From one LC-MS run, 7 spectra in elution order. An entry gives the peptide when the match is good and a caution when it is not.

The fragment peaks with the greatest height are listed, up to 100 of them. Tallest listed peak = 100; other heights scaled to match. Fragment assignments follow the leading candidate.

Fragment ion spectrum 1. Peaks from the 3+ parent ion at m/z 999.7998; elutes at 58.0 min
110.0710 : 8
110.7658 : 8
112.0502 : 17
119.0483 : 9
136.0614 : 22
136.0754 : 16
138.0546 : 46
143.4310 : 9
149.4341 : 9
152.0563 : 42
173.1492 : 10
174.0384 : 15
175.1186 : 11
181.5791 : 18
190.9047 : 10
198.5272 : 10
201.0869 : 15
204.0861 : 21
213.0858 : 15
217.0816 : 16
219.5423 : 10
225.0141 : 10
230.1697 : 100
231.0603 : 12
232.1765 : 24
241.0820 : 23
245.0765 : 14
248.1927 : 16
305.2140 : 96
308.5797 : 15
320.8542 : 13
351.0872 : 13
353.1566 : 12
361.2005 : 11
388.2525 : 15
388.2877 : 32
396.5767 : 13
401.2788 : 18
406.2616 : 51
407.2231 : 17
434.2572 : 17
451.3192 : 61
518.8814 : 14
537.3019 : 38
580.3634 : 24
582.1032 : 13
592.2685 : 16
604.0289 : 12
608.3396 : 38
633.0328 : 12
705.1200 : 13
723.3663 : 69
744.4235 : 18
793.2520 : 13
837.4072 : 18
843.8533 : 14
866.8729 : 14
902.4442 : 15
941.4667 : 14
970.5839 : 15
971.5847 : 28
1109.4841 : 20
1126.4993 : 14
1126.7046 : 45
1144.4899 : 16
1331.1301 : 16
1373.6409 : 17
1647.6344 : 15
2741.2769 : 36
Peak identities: 136.0754 imm. Y, 305.2140 cleaved tag, 406.2616 b(1), 451.3192 y(1), 537.3019 b(2), 580.3634 y(2), 608.3396 b(3), 723.3663 b(4), 837.4072 b(5), 1126.4993 b(8), 1126.7046 y(4)
Top hit: (+304.21)-TMADNSSDEY(+79.97)EEDNK(+304.21)EK(+304.21) (75%); alternatively (+304.21)-TMADNS(+79.97)SDEYEEDNK(+304.21)EK(+304.21) (10%); alternatively (+304.21)-TMADNSS(+79.97)DEYEEDNK(+304.21)EK(+304.21) (10%)

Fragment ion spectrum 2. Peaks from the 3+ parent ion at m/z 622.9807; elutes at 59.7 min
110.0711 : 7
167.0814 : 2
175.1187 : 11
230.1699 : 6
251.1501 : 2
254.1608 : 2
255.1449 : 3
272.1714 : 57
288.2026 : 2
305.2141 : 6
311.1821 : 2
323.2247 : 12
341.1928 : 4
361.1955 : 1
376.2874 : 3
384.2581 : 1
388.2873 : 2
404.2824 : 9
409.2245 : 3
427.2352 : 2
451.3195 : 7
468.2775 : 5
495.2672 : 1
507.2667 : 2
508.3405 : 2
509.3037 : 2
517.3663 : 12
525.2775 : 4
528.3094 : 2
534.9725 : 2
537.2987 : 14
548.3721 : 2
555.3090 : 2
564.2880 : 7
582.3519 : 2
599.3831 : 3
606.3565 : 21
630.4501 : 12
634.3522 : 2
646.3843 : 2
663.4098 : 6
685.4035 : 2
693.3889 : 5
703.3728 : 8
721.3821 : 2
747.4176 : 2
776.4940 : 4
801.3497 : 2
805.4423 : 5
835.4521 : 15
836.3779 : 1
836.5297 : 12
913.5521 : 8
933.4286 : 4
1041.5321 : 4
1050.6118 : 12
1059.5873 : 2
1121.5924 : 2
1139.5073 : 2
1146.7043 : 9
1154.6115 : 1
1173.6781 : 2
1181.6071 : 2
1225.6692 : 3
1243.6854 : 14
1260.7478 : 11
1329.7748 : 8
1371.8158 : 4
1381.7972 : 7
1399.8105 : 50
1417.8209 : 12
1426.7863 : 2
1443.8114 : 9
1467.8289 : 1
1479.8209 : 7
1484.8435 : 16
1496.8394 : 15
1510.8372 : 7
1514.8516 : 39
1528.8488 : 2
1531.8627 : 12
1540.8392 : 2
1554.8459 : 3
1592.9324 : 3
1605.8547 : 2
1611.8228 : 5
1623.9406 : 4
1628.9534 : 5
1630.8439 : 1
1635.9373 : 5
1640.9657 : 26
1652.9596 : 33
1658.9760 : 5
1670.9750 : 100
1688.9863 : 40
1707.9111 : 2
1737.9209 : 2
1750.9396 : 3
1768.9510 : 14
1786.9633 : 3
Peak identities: 110.0711 imm. H, 175.1187 y(1), 254.1608 y(2)-H2O, 255.1449 y(2)-NH3, 272.1714 y(2), 305.2141 cleaved tag, 341.1928 y(3)-H3PO4, 376.2874 a(1), 384.2581 b(4)++, 404.2824 b(1), 517.3663 b(2), 525.2775 y(5)-H3PO4, 630.4501 b(3), 835.4521 y(8)-H3PO4, 836.3779 y(7), 836.5297 b(5)-H3PO4, 933.4286 y(8), 1139.5073 y(10)-H3PO4, 1146.7043 b(8)-H3PO4
Top hit: (+304.21)-VLLHS(+79.97)PGRPSS(+79.97)PR (98%)
Share of listed intensity explained: 21%

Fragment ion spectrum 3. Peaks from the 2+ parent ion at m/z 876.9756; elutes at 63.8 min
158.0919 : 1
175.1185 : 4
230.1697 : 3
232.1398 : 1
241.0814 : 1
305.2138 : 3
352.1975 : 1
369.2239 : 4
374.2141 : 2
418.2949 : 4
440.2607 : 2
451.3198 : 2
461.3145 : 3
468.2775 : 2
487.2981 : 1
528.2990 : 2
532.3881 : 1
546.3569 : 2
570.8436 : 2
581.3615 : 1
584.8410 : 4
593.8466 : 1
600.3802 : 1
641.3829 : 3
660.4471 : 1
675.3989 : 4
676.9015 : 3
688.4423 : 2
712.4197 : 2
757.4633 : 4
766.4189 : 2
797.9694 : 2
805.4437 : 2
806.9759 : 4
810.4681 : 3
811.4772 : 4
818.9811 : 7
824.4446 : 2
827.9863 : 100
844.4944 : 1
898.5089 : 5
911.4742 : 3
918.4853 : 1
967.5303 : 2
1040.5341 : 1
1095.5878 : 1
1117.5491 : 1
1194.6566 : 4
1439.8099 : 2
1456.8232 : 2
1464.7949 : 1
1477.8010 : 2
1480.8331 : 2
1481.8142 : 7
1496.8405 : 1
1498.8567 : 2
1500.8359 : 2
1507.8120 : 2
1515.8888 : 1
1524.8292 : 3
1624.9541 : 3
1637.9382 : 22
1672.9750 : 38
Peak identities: 158.0919 y(1)-NH3, 175.1185 y(1), 232.1398 y(2), 305.2138 cleaved tag, 374.2141 y(4), 461.3145 b(1), 487.2981 y(5), 528.2990 b(7)-H3PO4++, 532.3881 a(2), 584.8410 b(8)-H3PO4++, 600.3802 y(6), 641.3829 b(9)-H3PO4++, 660.4471 a(3), 676.9015 b(10)-H3PO4++, 688.4423 b(3), 712.4197 b(11)-H3PO4++, 757.4633 b(4)-H3PO4, 811.4772 y(8), 827.9863 p-H3PO4++, 844.4944 b(5)-H3PO4, 898.5089 y(9), 967.5303 y(10)-H3PO4, 1095.5878 y(11)-H3PO4, 1194.6566 y(12)-H3PO4
Top hit: (+304.21)-RVQS(+79.97)SPNLLAAGR (98%)
Share of listed intensity explained: 51%

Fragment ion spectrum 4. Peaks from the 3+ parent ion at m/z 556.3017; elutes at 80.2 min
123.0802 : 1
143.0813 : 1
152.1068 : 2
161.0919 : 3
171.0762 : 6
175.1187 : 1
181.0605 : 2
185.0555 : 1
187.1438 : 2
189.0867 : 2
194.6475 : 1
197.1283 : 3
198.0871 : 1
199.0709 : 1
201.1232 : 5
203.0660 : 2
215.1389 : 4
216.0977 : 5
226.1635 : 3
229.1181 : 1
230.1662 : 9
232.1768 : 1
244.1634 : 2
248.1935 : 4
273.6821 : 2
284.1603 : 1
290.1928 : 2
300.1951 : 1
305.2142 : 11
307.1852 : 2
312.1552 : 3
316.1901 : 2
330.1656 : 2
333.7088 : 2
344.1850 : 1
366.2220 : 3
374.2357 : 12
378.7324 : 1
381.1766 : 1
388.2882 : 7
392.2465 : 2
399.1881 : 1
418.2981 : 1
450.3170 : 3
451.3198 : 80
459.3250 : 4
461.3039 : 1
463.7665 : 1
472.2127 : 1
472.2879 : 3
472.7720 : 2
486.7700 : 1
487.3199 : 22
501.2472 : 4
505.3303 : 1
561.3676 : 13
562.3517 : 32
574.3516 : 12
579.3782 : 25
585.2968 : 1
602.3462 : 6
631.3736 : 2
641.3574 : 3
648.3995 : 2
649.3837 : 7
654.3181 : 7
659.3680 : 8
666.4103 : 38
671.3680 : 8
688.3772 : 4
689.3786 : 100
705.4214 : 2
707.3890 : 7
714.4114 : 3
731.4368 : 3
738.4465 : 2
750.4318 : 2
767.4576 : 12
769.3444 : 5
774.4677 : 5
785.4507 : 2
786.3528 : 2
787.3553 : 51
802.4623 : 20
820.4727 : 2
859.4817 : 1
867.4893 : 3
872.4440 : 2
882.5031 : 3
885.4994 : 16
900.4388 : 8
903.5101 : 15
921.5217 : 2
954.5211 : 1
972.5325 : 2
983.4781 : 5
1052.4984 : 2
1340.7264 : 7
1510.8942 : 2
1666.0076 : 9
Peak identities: 161.0919 internal TS-CO, 171.0762 internal TS-H2O, 185.0555 internal SD-H2O, 187.1438 internal LT-CO, 189.0867 internal TS, 197.1283 internal LT-H2O, 198.0871 internal SQ-H2O, 201.1232 internal LS, 203.0660 internal SD, 215.1389 internal LT, 216.0977 internal SQ, 226.1635 y(1)++, 229.1181 internal DL, 290.1928 y(2)++, 305.2142 cleaved tag, 312.1552 internal DLT-H2O, 330.1656 internal DLT, 333.7088 y(3)++, 451.3198 y(1), 472.2127 b(1), 487.3199 b(2)-H3PO4, 561.3676 y(2)-H2O, 562.3517 y(2)-NH3, 574.3516 b(3)-H3PO4, 579.3782 y(2), 585.2968 b(2), 648.3995 y(3)-H2O, 649.3837 y(3)-NH3, 654.3181 b(3)-H2O, 666.4103 y(3), 689.3786 b(4)-H3PO4, 750.4318 y(4)-NH3, 767.4576 y(4), 769.3444 b(4)-H2O, 787.3553 b(4), 802.4623 b(5)-H3PO4, 872.4440 a(5), 900.4388 b(5), 903.5101 b(6)-H3PO4, 983.4781 b(6)-H2O
Top hit: (+304.21)-S(+79.97)LSDLTSQK(+304.21) (98%)
Share of listed intensity explained: 73%

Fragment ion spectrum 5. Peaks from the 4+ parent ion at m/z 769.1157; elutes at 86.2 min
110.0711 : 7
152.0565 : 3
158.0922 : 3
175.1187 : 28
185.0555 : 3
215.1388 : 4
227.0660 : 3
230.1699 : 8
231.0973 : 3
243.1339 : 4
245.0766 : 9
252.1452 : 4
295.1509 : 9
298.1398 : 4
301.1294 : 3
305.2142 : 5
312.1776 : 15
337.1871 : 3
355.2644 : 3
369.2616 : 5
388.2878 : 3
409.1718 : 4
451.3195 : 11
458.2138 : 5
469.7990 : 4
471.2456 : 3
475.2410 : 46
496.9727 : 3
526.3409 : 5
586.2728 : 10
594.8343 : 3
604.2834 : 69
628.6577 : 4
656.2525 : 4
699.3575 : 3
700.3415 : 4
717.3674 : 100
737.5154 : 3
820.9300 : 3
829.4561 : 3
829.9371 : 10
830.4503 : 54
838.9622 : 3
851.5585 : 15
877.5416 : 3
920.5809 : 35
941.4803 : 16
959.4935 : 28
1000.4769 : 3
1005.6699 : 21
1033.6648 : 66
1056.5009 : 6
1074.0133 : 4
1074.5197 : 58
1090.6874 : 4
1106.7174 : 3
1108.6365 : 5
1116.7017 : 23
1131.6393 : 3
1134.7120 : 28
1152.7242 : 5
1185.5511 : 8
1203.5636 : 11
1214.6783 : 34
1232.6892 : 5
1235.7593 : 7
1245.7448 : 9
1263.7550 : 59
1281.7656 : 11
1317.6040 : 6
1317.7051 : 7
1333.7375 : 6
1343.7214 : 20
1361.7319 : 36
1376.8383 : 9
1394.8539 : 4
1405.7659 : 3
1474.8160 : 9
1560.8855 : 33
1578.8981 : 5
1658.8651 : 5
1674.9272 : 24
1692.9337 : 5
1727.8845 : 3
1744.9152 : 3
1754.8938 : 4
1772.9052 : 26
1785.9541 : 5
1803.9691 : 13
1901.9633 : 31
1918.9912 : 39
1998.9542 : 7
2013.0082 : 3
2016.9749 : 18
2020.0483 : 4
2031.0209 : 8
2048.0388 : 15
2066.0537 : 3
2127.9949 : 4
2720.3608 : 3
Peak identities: 110.0711 imm. H, 158.0922 y(1)-NH3, 175.1187 y(1), 215.1388 internal IT, 227.0660 internal ED-H2O, 231.0973 internal TE, 243.1339 internal EI, 245.0766 internal ED, 295.1509 y(2)-NH3, 301.1294 internal YH, 305.2142 cleaved tag, 312.1776 y(2), 369.2616 b(1)++, 458.2138 y(3)-NH3, 471.2456 y(7)-H2O++, 475.2410 y(3), 586.2728 y(4)-H2O, 604.2834 y(4), 699.3575 y(5)-H2O, 700.3415 y(5)-NH3, 717.3674 y(5), 737.5154 b(1), 829.9371 b(9)-H3PO4++, 830.4503 y(6), 851.5585 b(2), 920.5809 b(3)-H3PO4, 941.4803 y(7)-H2O, 959.4935 y(7), 1033.6648 b(4)-H3PO4, 1056.5009 y(8)-H2O, 1074.5197 y(8), 1131.6393 b(4), 1134.7120 b(5)-H3PO4, 1185.5511 y(9)-H2O, 1203.5636 y(9), 1214.6783 b(5)-H2O, 1232.6892 b(5), 1263.7550 b(6)-H3PO4, 1317.6040 y(10), 1333.7375 a(6), 1343.7214 b(6)-H2O, 1361.7319 b(6), 1376.8383 b(7)-H3PO4, 1474.8160 b(7), 1658.8651 b(9)-H3PO4, 1772.9052 b(10)-H3PO4, 1901.9633 b(11)-H3PO4, 2016.9749 b(12)-H3PO4
Top hit: (+304.21)-K(+304.21)NS(+79.97)ITEIS(+79.97)DNEDELLEYHR (95%)
Share of listed intensity explained: 72%

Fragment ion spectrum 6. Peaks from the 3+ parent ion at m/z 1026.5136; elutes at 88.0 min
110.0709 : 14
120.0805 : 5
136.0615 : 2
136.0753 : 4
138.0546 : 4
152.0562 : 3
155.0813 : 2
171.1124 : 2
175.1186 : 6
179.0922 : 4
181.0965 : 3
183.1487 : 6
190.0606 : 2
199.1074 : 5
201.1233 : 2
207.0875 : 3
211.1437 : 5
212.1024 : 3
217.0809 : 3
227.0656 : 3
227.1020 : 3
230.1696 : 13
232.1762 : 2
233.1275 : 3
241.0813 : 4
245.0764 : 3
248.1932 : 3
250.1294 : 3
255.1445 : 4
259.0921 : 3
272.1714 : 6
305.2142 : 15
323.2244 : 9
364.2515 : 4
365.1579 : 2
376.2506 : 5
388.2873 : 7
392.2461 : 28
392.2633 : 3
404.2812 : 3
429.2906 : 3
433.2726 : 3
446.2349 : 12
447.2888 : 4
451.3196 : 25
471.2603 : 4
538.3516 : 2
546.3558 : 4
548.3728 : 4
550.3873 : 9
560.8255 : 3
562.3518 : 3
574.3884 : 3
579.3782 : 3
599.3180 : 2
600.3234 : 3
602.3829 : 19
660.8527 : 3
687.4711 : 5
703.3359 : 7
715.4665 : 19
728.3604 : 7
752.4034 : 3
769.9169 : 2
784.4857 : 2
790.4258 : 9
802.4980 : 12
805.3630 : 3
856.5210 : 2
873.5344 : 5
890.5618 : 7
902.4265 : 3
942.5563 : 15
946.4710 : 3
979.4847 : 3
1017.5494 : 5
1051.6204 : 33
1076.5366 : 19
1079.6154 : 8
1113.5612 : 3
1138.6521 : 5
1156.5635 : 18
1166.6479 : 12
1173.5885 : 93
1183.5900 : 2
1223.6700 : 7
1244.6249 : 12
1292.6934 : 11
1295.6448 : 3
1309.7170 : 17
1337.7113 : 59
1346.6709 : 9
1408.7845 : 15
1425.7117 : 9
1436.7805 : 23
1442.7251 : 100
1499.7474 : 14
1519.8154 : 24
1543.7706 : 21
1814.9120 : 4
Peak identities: 110.0709 imm. H, 136.0753 imm. Y, 171.1124 internal TP-CO, 175.1186 y(1), 181.0965 internal TP-H2O, 183.1487 internal PL-CO, 199.1074 internal TP, 201.1233 internal LS, 211.1437 internal PL, 217.0809 internal ES, 255.1445 y(2)-NH3, 272.1714 y(2), 305.2142 cleaved tag, 364.2515 a(1), 392.2461 b(1), 446.2349 y(4), 471.2603 internal PPYL, 574.3884 a(3), 599.3180 internal PPYLQ, 602.3829 b(3), 687.4711 a(4), 703.3359 y(6), 715.4665 b(4), 728.3604 internal PPYLQE, 784.4857 b(5)-H2O, 802.4980 b(5), 873.5344 b(6), 942.5563 b(7)-H3PO4, 979.4847 y(8), 1076.5366 y(9), 1079.6154 b(8)-H3PO4, 1156.5635 y(10)-NH3, 1166.6479 b(9)-H3PO4, 1173.5885 y(10), 1223.6700 b(10)-H3PO4, 1244.6249 y(11), 1337.7113 b(11)-H3PO4, 1436.7805 b(12)-H3PO4, 1442.7251 y(13), 1543.7706 y(14)
Top hit: (+304.21)-SPLLSAS(+79.97)HSGNVTPTAPPYLQESSPR (90%); alternatively (+304.21)-SPLLSASHS(+79.97)GNVTPTAPPYLQESSPR (10%)
Share of listed intensity explained: 63%

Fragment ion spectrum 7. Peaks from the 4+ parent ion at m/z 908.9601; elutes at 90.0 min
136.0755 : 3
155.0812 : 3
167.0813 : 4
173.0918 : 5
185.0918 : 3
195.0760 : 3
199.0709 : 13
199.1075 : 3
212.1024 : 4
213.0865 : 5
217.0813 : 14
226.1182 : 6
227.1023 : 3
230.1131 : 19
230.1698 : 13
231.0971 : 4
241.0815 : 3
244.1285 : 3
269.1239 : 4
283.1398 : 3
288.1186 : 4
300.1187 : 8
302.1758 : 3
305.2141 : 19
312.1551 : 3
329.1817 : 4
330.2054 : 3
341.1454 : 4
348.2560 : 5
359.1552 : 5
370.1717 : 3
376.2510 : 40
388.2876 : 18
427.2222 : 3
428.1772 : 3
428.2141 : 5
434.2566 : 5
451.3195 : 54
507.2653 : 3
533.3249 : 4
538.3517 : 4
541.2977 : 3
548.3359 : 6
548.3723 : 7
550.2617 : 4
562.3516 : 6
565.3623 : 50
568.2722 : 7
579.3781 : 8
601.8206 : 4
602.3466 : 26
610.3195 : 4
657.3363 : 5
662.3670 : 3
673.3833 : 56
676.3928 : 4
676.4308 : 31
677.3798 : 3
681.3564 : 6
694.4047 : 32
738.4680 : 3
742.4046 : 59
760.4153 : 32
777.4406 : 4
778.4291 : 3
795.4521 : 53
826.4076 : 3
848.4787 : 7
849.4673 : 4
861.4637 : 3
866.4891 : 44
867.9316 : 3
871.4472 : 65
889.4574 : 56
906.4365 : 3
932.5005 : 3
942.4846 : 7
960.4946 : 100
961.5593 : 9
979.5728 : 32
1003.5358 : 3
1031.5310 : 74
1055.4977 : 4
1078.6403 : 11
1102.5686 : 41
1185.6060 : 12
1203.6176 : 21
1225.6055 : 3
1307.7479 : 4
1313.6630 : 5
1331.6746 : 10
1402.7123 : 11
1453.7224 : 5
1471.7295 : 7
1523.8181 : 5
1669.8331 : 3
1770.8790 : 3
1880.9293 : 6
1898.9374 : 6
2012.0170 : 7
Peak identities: 155.0812 internal AT-H2O, 173.0918 internal AT, 199.0709 internal SE-H2O, 199.1075 internal PT, 212.1024 internal TQ-H2O, 213.0865 internal ET-H2O, 217.0813 internal SE, 226.1182 internal AAT-H2O, 227.1023 internal PE, 230.1131 internal TQ, 231.0971 internal ET, 244.1285 internal AAT, 288.1186 internal EAS, 305.2141 cleaved tag, 329.1817 internal QLS, 341.1454 internal ETQ-H2O, 348.2560 a(1), 359.1552 internal ETQ, 376.2510 b(1), 428.2141 internal PTTQ, 451.3195 y(1), 541.2977 internal PTTQL, 548.3359 y(2)-NH3, 565.3623 y(2), 602.3466 b(3), 673.3833 b(4), 676.3928 y(3)-H2O, 677.3798 y(3)-NH3, 694.4047 y(3), 742.4046 b(5)-H2O, 760.4153 b(5), 777.4406 y(4)-H2O, 778.4291 y(4)-NH3, 795.4521 y(4), 848.4787 y(5)-H2O, 849.4673 y(5)-NH3, 861.4637 a(6), 866.4891 y(5), 871.4472 b(6)-H2O, 889.4574 b(6), 932.5005 a(7), 942.4846 b(7)-H2O, 960.4946 b(7), 961.5593 y(6)-H2O, 979.5728 y(6), 1003.5358 a(8), 1031.5310 b(8), 1078.6403 y(7), 1102.5686 b(9), 1185.6060 b(10)-H2O, 1203.6176 b(10), 1307.7479 y(9), 1313.6630 b(11)-H2O, 1331.6746 b(11), 1402.7123 b(12), 1471.7295 b(13)-H3PO4, 1523.8181 y(11), 1669.8331 b(15)-H3PO4, 1770.8790 b(16)-H3PO4, 1898.9374 b(17)-H3PO4, 2012.0170 b(18)-H3PO4
Top hit: (+304.21)-APEASEAAATQAS(+79.97)PTTQLSETQVLATENK(+304.21) (90%); alternatively (+304.21)-APEASEAAATQASPT(+79.97)TQLSETQVLATENK(+304.21) (5%)
Share of listed intensity explained: 84%

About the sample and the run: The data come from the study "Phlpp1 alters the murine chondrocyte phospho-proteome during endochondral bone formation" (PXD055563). Species sampled: Mus musculus. The sample: material: chondrocytes; extract: phosphopeptide enriched (Fe-NTA); fraction: 12. Protease for the digest: trypsin. For these measurements the instrument was Orbitrap Fusion Lumos.